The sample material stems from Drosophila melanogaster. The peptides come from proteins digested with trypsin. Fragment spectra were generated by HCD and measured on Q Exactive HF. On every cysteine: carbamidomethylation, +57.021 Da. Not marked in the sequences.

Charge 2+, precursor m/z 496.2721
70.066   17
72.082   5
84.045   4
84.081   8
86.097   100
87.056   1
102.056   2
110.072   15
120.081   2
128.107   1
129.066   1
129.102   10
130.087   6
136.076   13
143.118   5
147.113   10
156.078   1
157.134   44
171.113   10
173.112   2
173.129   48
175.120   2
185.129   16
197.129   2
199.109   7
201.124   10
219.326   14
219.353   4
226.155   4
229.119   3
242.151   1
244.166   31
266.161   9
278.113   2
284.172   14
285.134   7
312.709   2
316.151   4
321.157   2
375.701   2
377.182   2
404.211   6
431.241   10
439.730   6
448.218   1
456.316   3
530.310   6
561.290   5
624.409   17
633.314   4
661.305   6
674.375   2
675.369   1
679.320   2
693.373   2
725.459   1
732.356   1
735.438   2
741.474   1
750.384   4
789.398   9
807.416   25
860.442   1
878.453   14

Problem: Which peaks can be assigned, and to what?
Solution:
147.113: y1
284.172: y2
431.241: y3
530.310: y4
693.373: y5
375.701: y6++
807.416: y7
404.211: y7++
878.453: y8
439.730: y8++
185.129: b2
242.151: b3
129.102: y1-H2O
130.087: y1-NH3
266.161: y2-H2O
157.134: a2
129.066: AG internal
278.113: GGY internal
285.134: FH internal
377.182: GGYV internal
72.082: imm(V)
84.081: imm(K-NH3)
86.097: imm(L/I)
110.072: imm(H)
120.081: imm(F)
136.076: imm(Y)

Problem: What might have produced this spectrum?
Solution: LAGGYVFHK - very high
Probably co-isolated: SIDITTDPK [z=2] - b2 201.124, y2 244.166, b3 316.151, y5 561.290, y6 674.375, y7 789.398